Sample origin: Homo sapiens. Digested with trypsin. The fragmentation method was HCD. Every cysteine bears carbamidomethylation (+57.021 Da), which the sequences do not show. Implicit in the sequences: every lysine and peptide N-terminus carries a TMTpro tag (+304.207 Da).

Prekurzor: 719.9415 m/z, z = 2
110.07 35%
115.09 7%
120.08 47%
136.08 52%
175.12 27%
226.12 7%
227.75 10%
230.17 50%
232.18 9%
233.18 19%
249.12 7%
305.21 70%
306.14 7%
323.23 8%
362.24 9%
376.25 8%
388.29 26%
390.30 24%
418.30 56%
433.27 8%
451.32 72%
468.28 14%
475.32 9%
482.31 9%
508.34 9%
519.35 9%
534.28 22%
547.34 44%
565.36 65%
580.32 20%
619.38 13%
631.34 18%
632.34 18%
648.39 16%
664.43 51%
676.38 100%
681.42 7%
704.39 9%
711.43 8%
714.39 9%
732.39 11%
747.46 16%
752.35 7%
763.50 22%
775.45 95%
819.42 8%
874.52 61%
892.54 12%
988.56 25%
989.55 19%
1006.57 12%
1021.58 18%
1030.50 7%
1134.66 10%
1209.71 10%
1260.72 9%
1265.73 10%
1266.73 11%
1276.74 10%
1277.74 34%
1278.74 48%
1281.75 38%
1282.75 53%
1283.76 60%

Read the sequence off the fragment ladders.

Precursor at m/z 719.9415 and 2+, hence neutral mass 1437.868 Da.

We read the y series from the C-terminus, starting from water plus a proton (19.018):
y1 451.32: +432.30 = K(+304.21)
y2 565.36: +114.04 = N
y3 664.43: +99.07 = V
y4 763.50: +99.07 = V
y5 892.54: +129.04 = E
y6 1021.58: +129.04 = E
MH+ exceeds the last y ion by 417.30, corresponding to L/I with the terminal +304.21

b fragments, read from the N-terminus, starting with one proton (1.007):
b1 418.30: +417.29 = L/I with the terminal +304.21
b2 547.34: +129.04 = E
b3 676.38: +129.04 = E
b4 775.45: +99.07 = V
b5 874.52: +99.07 = V
b6 988.56: +114.04 = N
Final b -> MH+ less water: 432.31 = K(+304.21)

Peptide: LEEVVNK | calculated mass: 1437.869 Da. Telling L from I takes more than these masses.

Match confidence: confident
Explained peaks:
mz,ion
451.32,y1
565.36,y2
664.43,y3
763.50,y4
892.54,y5
1021.58,y6
418.30,b1
547.34,b2
676.38,b3
775.45,b4
874.52,b5
988.56,b6
390.30,a1
519.35,a2
648.39,a3
747.46,a4
711.43,parent-NH3++
305.21,intact tag